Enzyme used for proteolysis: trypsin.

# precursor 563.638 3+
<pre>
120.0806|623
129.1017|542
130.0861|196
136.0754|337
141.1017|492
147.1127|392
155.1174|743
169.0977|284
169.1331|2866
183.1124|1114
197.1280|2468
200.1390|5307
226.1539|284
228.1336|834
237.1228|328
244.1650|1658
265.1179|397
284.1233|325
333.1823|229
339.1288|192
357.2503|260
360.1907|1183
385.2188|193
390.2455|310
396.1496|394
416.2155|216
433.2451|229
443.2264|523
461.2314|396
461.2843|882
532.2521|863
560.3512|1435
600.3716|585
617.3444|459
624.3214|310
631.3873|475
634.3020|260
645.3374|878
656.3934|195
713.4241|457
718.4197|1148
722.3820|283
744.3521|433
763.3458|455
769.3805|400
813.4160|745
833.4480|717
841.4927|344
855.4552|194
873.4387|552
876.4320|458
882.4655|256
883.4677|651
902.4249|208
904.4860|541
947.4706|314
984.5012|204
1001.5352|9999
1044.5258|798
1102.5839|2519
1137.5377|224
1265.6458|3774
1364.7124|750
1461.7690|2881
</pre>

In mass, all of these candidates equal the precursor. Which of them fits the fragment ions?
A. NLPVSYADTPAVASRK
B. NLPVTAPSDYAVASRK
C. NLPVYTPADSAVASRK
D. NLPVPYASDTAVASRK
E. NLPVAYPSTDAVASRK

C, peptide NLPVYTPADSAVASRK. Matched ions (b and y): 9 for A, 9 for B, 14 for C, 9 for D and 9 for E.

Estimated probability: 0.99
Explained peaks: 129.1017 y1-H2O, 130.0861 y1-NH3, 136.0754 imm Y, 141.1017 int. PA-CO, 147.1127 y1, 169.0977 int. PA, 169.1331 int. PV-CO, 197.1280 int. PV, 200.1390 a2, 228.1336 b2, 237.1228 int. YT-CO, 265.1179 int. YT, 284.1233 int. PAD, 360.1907 int. PVY, 390.2455 y3, 461.2843 y4, 560.3512 y5, 624.3214 y12-H2O++, 631.3873 y6, 718.4197 y7, 722.3820 y14-H2O++, 833.4480 y8, 904.4860 y9, 984.5012 y10-NH3, 1001.5352 y10, 1102.5839 y11, 1265.6458 y12, 1364.7124 y13, 1461.7690 y14